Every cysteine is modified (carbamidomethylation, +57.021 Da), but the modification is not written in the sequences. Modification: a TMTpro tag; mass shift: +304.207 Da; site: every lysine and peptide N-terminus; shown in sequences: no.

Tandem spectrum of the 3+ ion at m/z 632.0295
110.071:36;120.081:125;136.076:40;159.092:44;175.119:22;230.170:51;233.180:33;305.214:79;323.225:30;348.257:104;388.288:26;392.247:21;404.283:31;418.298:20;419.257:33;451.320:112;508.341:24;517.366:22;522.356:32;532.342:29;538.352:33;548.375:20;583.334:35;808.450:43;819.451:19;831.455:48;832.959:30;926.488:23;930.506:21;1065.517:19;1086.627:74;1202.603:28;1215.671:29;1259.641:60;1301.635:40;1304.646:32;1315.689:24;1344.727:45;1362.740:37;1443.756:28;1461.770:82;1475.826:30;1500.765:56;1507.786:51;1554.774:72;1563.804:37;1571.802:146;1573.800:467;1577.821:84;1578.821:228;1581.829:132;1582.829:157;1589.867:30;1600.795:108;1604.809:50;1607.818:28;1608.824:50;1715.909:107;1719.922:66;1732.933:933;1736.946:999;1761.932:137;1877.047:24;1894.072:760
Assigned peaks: nothing assigned
Candidate peptides: no peptide assigned

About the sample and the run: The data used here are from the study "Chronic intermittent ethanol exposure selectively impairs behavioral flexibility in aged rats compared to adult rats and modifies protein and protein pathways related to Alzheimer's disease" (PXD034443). Sample from Rattus norvegicus. Sample details: material: hippocampus; time: aged (70 weeks old at start); tmt mix: ethanol gavage and water gavage rats; fraction: 22. Digestion of the proteins employed trypsin. Data acquired on Q Exactive HF.